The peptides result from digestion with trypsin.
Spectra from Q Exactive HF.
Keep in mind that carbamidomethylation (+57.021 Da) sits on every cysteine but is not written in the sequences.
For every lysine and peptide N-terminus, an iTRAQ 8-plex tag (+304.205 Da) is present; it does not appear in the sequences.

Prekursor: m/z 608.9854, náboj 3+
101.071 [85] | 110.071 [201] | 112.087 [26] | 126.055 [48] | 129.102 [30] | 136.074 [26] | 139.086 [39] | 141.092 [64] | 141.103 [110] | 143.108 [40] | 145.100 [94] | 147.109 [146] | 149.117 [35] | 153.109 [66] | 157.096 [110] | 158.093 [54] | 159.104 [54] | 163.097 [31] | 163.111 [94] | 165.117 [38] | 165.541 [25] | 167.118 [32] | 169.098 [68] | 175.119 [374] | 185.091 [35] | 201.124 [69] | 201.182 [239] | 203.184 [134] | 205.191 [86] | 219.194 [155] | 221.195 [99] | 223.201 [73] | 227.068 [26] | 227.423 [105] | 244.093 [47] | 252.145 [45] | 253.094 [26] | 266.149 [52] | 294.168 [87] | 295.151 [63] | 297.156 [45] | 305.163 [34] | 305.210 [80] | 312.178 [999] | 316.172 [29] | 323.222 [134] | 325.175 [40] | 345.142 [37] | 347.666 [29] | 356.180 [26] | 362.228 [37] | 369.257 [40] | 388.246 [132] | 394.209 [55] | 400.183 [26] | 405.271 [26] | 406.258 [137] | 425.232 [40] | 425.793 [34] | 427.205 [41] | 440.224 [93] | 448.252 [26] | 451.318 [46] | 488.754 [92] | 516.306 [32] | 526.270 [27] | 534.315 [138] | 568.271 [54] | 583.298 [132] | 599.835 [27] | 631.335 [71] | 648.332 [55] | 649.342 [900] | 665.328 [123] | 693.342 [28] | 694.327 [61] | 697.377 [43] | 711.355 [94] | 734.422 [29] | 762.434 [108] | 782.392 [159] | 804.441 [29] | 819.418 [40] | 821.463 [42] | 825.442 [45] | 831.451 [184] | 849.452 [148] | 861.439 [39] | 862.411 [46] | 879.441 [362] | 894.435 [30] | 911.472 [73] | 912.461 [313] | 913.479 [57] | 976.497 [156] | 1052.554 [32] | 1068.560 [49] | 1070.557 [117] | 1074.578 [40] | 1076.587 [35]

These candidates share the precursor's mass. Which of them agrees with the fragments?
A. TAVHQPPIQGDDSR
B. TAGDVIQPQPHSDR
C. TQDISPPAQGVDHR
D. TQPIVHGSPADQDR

C, TQDISPPAQGVDHR.

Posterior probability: 0.99
Fragment annotation: y1 +R = 175.12, y2 +H = 312.18, y3 +D = 427.21, y4 +V = 526.27, y5 +G = 583.30, y6 +Q = 711.36, y6 2+ = 356.18, y7 +A = 782.39, y8 +P = 879.44, y8 2+ = 440.22, y9 +P = 976.50, y9 2+ = 488.75, b1 +T = 406.26, b2 +Q = 534.32, b3 +D = 649.34, b4 +I = 762.43, b5 +S = 849.45, y1-NH3 = 158.09, y2-H2O = 294.17, y2-NH3 = 295.15, y6-H2O = 693.34, y6-NH3 = 694.33, y6-NH3 2+ = 347.67, y8-H2O = 861.44, y8-NH3 = 862.41, b2-H2O = 516.31, b3-H2O = 631.34, b5-H2O = 831.45, a5 = 821.46, GV-CO internal = 129.10, PA-CO internal = 141.10, GV internal = 157.10, PA internal = 169.10, SP internal = 185.09, IS internal = 201.12, QD internal = 244.09, DH internal = 253.09, PPA internal = 266.15, PAQ internal = 297.16, PPAQ internal = 394.21, QGVD internal = 400.18, PAQGVD internal = 568.27, Imm-Q = 101.07, Imm-H = 110.07, Imm-R-NH3 = 112.09